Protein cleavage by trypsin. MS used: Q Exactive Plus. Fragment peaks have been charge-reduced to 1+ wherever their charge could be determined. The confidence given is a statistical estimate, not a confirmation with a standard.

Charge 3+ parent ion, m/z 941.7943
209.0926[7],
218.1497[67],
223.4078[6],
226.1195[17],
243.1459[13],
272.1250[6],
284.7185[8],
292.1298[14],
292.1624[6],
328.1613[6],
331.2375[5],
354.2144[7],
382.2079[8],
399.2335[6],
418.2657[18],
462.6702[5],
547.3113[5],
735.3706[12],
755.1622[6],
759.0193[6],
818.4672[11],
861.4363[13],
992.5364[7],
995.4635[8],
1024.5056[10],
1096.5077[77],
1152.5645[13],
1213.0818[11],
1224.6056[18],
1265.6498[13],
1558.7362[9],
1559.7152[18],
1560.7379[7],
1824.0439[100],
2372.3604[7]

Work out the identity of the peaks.
218.1497 is y2 +AK, 331.2375 is y3 +I, 418.2657 is y4 +S, 547.3113 is y5 +E, 735.3706 is y7 +GM, 995.4635 is y9 +ME, 1096.5077 is y10 +T, 1224.6056 is y11 +K, 1558.7362 is y14 +GNY, 1213.0818 is y21^2, 243.1459 is b2 +KN, 399.2335 is b4 +GV, 861.4363 is b8, 1024.5056 is b9 +Y, 1152.5645 is b10 +Q, 1265.6498 is b11 +L, 226.1195 is b2-NH3, 382.2079 is b4-NH3, 292.1298 is internal-YQ, 328.1613 is internal-NGVG

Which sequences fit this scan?
KNGVGIEYYQLGNYKTMEGMESIAK (near certain)